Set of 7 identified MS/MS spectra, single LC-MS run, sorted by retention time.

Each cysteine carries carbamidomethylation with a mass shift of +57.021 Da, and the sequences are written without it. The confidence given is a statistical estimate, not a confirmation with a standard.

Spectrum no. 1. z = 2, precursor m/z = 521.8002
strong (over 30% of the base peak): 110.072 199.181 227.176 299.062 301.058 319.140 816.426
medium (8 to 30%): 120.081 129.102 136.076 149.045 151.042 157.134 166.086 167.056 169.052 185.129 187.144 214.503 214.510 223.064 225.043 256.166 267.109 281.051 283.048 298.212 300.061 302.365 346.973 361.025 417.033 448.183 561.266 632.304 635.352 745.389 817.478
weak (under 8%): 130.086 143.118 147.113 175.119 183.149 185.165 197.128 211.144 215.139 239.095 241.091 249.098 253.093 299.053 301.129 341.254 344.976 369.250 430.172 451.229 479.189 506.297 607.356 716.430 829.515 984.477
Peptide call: ILALAIEHY (0.99)
Modified residues: none
Share of listed intensity explained: 37%
Bonds covered: 6 of 8
Identified fragments: 319.14 is y2+ +HY, 448.18 is y3+ +E, 561.27 is y4+ +I, 632.30 is y5+ +A, 745.39 is y6+ +L, 816.43 is y7+ +A, 227.18 is b2+ +IL, 298.21 is b3+ +A, 301.13 is y2-H2O+, 430.17 is y3-H2O+, 199.18 is a2+, 256.17 is internal-ALA, 369.25 is internal-LALA, 451.23 is internal-AIEH, 110.07 is H immonium, 136.08 is Y immonium

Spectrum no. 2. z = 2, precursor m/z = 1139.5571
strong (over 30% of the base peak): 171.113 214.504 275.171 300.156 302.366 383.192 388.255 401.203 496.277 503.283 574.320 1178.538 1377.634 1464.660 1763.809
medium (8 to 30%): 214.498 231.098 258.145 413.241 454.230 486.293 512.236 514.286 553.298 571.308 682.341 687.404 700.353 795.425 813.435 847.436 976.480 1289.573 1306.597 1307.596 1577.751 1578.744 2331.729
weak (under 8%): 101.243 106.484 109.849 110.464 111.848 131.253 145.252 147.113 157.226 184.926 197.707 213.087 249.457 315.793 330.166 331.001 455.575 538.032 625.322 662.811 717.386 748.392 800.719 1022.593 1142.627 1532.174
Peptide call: AVETLGELSAQSDECIADIQK at M+1 (0.99)
Modified residues: only the fixed ones
Share of listed intensity explained: 69%
Bonds covered: 18 of 20
Identified fragments: 147.11 is y1+ +K, 275.17 is y2+ +Q, 388.26 is y3+ +I, 503.28 is y4+ +D, 574.32 is y5+ +A, 687.40 is y6+ +I, 847.44 is y7+ +C, 976.48 is y8+ +E, 1178.54 is y10+ +SD, 1306.60 is y11+ +Q, 1377.63 is y12+ +A, 1464.66 is y13+ +S, 1577.75 is y14+ +L, 1763.81 is y16+ +GE, 171.11 is b2+ +AV, 300.16 is b3+ +E, 401.20 is b4+ +T, 514.29 is b5+ +L, 571.31 is b6+ +G, 700.35 is b7+ +E, 813.44 is b8+ +L, 258.15 is y2-NH3+, 1289.57 is y11-NH3+, 383.19 is b4-H2O+, 496.28 is b5-H2O+, 553.30 is b6-H2O+, 682.34 is b7-H2O+, 795.43 is b8-H2O+, 486.29 is a5+, 213.09 is internal-ET-H2O, 231.10 is internal-ET, 330.17 is internal-VET, 413.24 is internal-LGEL, 1307.60 is y11+ 13C, 1578.74 is y14+ 13C

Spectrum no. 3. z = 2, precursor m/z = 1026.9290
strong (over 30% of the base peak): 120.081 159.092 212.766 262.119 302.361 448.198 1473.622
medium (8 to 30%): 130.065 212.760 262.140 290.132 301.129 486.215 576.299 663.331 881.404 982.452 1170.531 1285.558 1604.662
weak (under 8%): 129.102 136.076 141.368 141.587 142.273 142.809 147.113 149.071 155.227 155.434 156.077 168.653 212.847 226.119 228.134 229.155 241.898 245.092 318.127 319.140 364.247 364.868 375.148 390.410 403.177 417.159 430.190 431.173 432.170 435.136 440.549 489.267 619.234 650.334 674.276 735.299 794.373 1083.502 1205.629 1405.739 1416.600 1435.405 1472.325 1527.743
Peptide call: FNWMGMDSTTSMSSNLDK at M+1 (0.99)
Modified residues: none
Share of listed intensity explained: 67%
Bonds covered: 15 of 17
Identified fragments: 147.11 is y1+ +K, 262.14 is y2+ +D, 489.27 is y4+ +NL, 576.30 is y5+ +S, 663.33 is y6+ +S, 794.37 is y7+ +M, 881.40 is y8+ +S, 982.45 is y9+ +T, 1083.50 is y10+ +T, 1170.53 is y11+ +S, 1285.56 is y12+ +D, 1416.60 is y13+ +M, 1473.62 is y14+ +G, 1604.66 is y15+ +M, 262.12 is b2+ +FN, 448.20 is b3+ +W, 129.10 is y1-H2O+, 245.09 is b2-NH3+, 430.19 is b3-H2O+, 431.17 is b3-NH3+, 619.23 is b5-NH3+, 228.13 is internal-NL, 290.13 is internal-WM-CO, 301.13 is internal-NW, 318.13 is internal-WM, 375.15 is internal-WMG, 432.17 is internal-NWM, 435.14 is internal-MGMD, 120.08 is F immonium, 159.09 is W immonium

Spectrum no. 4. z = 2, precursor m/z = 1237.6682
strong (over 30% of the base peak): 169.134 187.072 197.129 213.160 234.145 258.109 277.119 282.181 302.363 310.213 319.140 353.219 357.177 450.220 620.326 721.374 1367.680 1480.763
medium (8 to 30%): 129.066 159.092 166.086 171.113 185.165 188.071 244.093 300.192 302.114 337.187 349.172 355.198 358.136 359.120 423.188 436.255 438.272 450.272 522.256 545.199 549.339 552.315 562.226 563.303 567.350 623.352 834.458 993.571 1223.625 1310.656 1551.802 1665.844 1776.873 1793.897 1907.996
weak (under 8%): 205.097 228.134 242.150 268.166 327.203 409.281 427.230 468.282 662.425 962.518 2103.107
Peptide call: VISAPVIQNALGSNFQITGLTDSK at M+1 (0.99)
Modified residues: none
Share of listed intensity explained: 64%
Bonds covered: 20 of 23
Identified fragments: 234.15 is y2+ +SK, 349.17 is y3+ +D, 450.22 is y4+ +T, 563.30 is y5+ +L, 620.33 is y6+ +G, 721.37 is y7+ +T, 834.46 is y8+ +I, 962.52 is y9+ +Q, 1223.63 is y11+ +NF, 1310.66 is y12+ +S, 1367.68 is y13+ +G, 1480.76 is y14+ +L, 1551.80 is y15+ +A, 1665.84 is y16+ +N, 1793.90 is y17+ +Q, 2103.11 is y20+ +PVI, 213.16 is b2+ +VI, 300.19 is b3+ +S, 468.28 is b5+ +AP, 567.35 is b6+ +V, 993.57 is b10+, 1776.87 is y17-NH3+, 282.18 is b3-H2O+, 353.22 is b4-H2O+, 450.27 is b5-H2O+, 549.34 is b6-H2O+, 662.43 is b7-H2O+, 185.17 is a2+, 169.13 is internal-PV-CO, 171.11 is internal-LG, 197.13 is internal-PV, 242.15 is internal-IQ, 268.17 is internal-APV, 310.21 is internal-PVI, 355.20 is internal-SAPV, 427.23 is internal-IQNA, 438.27 is internal-PVIQ, 552.32 is internal-PVIQN, 623.35 is internal-PVIQNA

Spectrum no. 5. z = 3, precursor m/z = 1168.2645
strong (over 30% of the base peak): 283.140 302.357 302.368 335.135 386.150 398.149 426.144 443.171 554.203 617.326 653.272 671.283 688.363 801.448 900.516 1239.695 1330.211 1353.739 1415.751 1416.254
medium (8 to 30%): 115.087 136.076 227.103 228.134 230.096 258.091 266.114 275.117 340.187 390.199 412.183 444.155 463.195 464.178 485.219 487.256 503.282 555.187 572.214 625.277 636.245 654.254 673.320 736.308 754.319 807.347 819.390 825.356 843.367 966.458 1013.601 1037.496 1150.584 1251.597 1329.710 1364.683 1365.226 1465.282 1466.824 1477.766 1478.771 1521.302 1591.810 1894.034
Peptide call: EGPCQVTAGDIQLTHGQEIINPELVIANLNEK at M+2 (0.99)
Modified residues: only the fixed ones
Share of listed intensity explained: 70%
Bonds covered: 16 of 31
Identified fragments: 390.20 is y3+ +NEK, 503.28 is y4+ +L, 617.33 is y5+ +N, 688.36 is y6+ +A, 801.45 is y7+ +I, 900.52 is y8+ +V, 1013.60 is y9+ +L, 1239.70 is y11+ +PE, 1353.74 is y12+ +N, 1466.82 is y13+ +I, 1894.03 is y17+, 1329.71 is y24++, 1365.23 is y25++ +A, 1415.75 is y26++ +T, 1465.28 is y27++ +V, 444.16 is b4+, 572.21 is b5+ +Q, 671.28 is b6+ +V, 843.37 is b8+ +TA, 266.11 is b3-H2O+, 426.14 is b4-H2O+, 554.20 is b5-H2O+, 555.19 is b5-NH3+, 653.27 is b6-H2O+, 654.25 is b6-NH3+, 754.32 is b7-H2O+, 825.36 is b8-H2O+, 227.10 is internal-PE, 228.13 is internal-QV, 230.10 is internal-PC-CO, 258.09 is internal-PC, 340.19 is internal-PEL, 386.15 is internal-PCQ, 443.17 is internal-GPCQ, 485.22 is internal-PCQV, 1330.21 is y24++ 13C, 1416.25 is y26++ 13C

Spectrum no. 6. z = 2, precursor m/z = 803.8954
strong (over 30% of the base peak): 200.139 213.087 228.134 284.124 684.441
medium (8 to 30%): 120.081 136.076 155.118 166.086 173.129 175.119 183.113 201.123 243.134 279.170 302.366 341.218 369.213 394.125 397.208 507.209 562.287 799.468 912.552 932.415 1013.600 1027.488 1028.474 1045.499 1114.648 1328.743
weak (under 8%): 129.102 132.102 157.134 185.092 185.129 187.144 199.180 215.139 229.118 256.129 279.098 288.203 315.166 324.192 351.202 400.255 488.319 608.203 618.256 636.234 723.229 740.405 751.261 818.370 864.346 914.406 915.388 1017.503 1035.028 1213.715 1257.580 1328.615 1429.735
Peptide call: SLGGIENM[Oxidation]GGLPDALF (0.99)
Modified residues: oxidation on M8
Share of listed intensity explained: 39%
Bonds covered: 8 of 15
Identified fragments: 166.09 is y1+ +F, 279.17 is y2+ +L, 562.29 is y5+ +PDA, 201.12 is b2+ +SL, 315.17 is b4+ +GG, 818.37 is b8+, 932.42 is b10+ +GG, 1045.50 is b11+ +L, 1257.58 is b13+ +PD, 1328.62 is b14+ +A, 183.11 is b2-H2O+, 914.41 is b10-H2O+, 915.39 is b10-NH3+, 1027.49 is b11-H2O+, 1028.47 is b11-NH3+, 173.13 is a2+, 1017.50 is a11+, 228.13 is internal-LGG, 284.12 is internal-PDA, 341.22 is internal-LGGI, 397.21 is internal-LPDA, 120.08 is F immonium

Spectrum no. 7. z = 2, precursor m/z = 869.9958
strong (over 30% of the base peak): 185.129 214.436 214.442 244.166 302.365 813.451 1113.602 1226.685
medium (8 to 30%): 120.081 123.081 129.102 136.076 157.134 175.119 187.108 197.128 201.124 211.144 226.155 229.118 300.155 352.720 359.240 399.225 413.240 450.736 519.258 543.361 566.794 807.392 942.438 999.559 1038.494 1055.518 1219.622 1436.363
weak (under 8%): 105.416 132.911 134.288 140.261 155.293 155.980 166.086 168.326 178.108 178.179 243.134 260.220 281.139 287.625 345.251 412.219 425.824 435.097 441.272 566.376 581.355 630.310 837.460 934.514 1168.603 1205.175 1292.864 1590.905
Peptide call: LAIDVLNNNEVAIALR at M+1 (0.99)
Modified residues: none
Share of listed intensity explained: 26%
Bonds covered: 8 of 15
Identified fragments: 175.12 is y1+ +R, 359.24 is y3+ +AL, 543.36 is y5+ +AI, 999.56 is y9+, 1113.60 is y10+ +N, 1226.69 is y11+ +L, 185.13 is b2+ +LA, 413.24 is b4+ +ID, 157.13 is a2+, 300.16 is internal-AID, 399.23 is internal-AIDV, 441.27 is internal-IDVL

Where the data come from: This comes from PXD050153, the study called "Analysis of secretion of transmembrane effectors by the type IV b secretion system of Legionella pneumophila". Source organism: Legionella pneumophila. The proteins were cleaved with trypsin. The measurements used Q Exactive as the mass spectrometer and HCD for fragmentation.